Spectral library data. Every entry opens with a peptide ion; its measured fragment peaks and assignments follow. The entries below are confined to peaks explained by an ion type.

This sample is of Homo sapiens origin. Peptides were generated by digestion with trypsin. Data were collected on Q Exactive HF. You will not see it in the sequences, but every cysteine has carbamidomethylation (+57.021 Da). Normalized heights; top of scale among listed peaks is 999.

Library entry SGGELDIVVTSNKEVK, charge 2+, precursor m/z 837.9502
mz 1003.58 intensity 999 y9
mz 904.50 intensity 768 y8
mz 805.44 intensity 619 y7
mz 1231.68 intensity 599 y11
mz 559.24 intensity 492 b6
mz 331.12 intensity 468 b4
mz 187.07 intensity 452 internal GE
mz 1116.66 intensity 256 y10
mz 147.11 intensity 179 y1
mz 202.08 intensity 143 b3
mz 129.10 intensity 139 y1-H2O
mz 303.13 intensity 135 a4
mz 672.32 intensity 135 b7
Estimated probability: 99%

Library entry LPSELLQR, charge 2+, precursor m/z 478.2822
mz 745.42 intensity 999 y6
mz 421.74 intensity 534 y7++
mz 175.12 intensity 328 y1
mz 842.47 intensity 286 y7
mz 658.39 intensity 221 y5
mz 529.35 intensity 209 y4
mz 183.15 intensity 157 a2
mz 416.26 intensity 156 y3
mz 185.09 intensity 128 internal PS
mz 157.10 intensity 66 internal PS-CO
mz 102.06 intensity 44 imm(E)
mz 158.09 intensity 39 y1-NH3
mz 303.18 intensity 39 y2
mz 112.09 intensity 34 imm(R-NH3)
Estimated probability: 99%

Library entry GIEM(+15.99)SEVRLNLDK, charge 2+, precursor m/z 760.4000
mz 728.39 intensity 999 precursor-CH4SO++
mz 143.12 intensity 985 a2
mz 129.10 intensity 484 y1-H2O
mz 171.11 intensity 434 b2
mz 147.11 intensity 418 y1
mz 675.34 intensity 366 y11++
mz 130.09 intensity 351 y1-NH3
mz 262.14 intensity 327 y2
mz 1073.59 intensity 317 y9
mz 643.34 intensity 296 y11-CH4SO++
mz 1285.67 intensity 149 y11-CH4SO
mz 758.45 intensity 146 y6
mz 857.52 intensity 143 y7
mz 986.57 intensity 134 y8
mz 1309.68 intensity 122 b12-CH4SO
mz 666.34 intensity 122 y11-H2O++
mz 751.88 intensity 109 precursor-NH3++
mz 228.13 intensity 108 internal LN
mz 102.06 intensity 102 imm(E)
mz 300.15 intensity 100 b3
mz 277.09 intensity 91 internal EM(+15.99)
Estimated probability: 90%

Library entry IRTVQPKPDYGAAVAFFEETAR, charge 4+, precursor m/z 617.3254
mz 120.08 intensity 999 imm(F)
mz 598.37 intensity 607 b5
mz 752.36 intensity 473 y6
mz 605.29 intensity 448 y5
mz 899.43 intensity 384 y7
mz 699.38 intensity 342 b13++
mz 476.25 intensity 311 y4
mz 970.46 intensity 240 y8
mz 347.20 intensity 129 y3
mz 663.86 intensity 115 b12++
mz 175.12 intensity 114 y1
mz 628.34 intensity 114 b11++
mz 213.09 intensity 98 internal PD
mz 823.52 intensity 92 b7
mz 136.08 intensity 59 imm(Y)
mz 690.88 intensity 55 b13-H2O++ iso1
mz 570.37 intensity 53 a5
mz 470.31 intensity 49 b4
mz 690.37 intensity 43 b13-H2O++
mz 748.92 intensity 41 b14++
mz 249.12 intensity 37 internal FE-CO
mz 246.16 intensity 35 y2
mz 587.27 intensity 35 y5-H2O
mz 143.12 intensity 34 internal AV-CO
mz 277.12 intensity 33 internal FE
mz 658.32 intensity 33 internal PKPDYG
mz 171.11 intensity 26 internal AV
Estimated probability: 99%

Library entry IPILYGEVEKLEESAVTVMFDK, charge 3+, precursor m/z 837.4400
mz 211.14 intensity 999 b2
mz 183.15 intensity 834 a2
mz 324.23 intensity 531 b3
mz 129.10 intensity 376 y1-H2O
mz 1094.05 intensity 370 y19++
mz 540.25 intensity 347 y4
mz 1255.57 intensity 336 y11
mz 1037.50 intensity 281 y18++
mz 409.21 intensity 269 y3
mz 740.36 intensity 267 y6
mz 997.49 intensity 239 y9
mz 1126.53 intensity 226 y10
mz 147.11 intensity 202 y1
mz 639.32 intensity 187 y5
mz 910.47 intensity 101 y8
mz 437.31 intensity 101 b4
mz 839.42 intensity 83 y7
mz 262.14 intensity 82 y2
mz 120.08 intensity 82 imm(F)
mz 136.08 intensity 77 imm(Y)
mz 1150.60 intensity 73 y20++
mz 487.29 intensity 67 internal PILY
mz 955.98 intensity 64 y17++
mz 350.14 intensity 59 internal YGE
mz 394.14 intensity 49 internal MFD
Estimated probability: 99%